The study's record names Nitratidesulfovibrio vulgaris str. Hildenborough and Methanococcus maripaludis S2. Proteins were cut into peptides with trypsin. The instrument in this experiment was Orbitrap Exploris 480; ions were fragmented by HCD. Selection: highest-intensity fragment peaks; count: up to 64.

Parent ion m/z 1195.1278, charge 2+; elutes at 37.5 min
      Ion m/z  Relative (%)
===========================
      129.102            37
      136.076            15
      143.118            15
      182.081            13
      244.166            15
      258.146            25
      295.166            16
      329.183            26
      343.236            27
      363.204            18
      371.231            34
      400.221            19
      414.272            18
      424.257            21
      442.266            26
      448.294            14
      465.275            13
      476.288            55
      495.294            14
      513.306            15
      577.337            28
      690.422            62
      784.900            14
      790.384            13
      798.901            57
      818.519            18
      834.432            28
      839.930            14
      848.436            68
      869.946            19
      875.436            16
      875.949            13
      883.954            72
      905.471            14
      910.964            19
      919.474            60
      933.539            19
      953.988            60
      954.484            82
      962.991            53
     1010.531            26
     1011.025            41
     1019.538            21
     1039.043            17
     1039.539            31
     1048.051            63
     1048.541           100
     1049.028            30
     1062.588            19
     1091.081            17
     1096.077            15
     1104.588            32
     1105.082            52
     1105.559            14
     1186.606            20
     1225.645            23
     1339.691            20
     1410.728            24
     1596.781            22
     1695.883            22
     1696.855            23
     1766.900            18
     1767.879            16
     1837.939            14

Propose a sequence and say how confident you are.
1) KAYITLKDEYNAGEVAASLGIY: almost certain

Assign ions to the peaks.
136.076: Imm-Y | 182.081: y1 | 258.146: int. SLG | 295.166: y2 | 329.183: int. VAAS | 343.236: int. TLK | 363.204: b3 | 371.231: int. SLGI | 448.294: a4 | 465.275: y4 | 476.288: b4 | 577.337: b5 | 690.422: b6 | 790.384: b14-NH3^2 | 798.901: b14^2 | 818.519: b7 | 839.930: b15-NH3^2 | 848.436: b15^2 | 875.436: b16-NH3^2 | 883.954: b16^2 | 910.964: b17-NH3^2 | 919.474: b17^2 | 933.539: b8 | 953.988: b18-H2O^2 | 954.484: b18-NH3^2 | 962.991: b18^2 | 1010.531: b19-H2O^2 | 1011.025: b19-NH3^2 | 1019.538: b19^2 | 1039.043: b20-H2O^2 | 1039.539: b20-NH3^2 | 1048.051: b20^2 | 1062.588: b9 | 1096.077: b21-NH3^2 | 1104.588: b21^2 | 1105.082: b21^2 iso1 | 1186.606: prec-NH3^2 | 1225.645: b10 | 1339.691: b11 | 1410.728: b12 | 1596.781: b14 | 1766.900: b16 | 1837.939: b17

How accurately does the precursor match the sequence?
The calculated m/z equals 1195.1179; accordingly, the error equals +8.3 ppm.

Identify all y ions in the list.
y1, y2 and y4.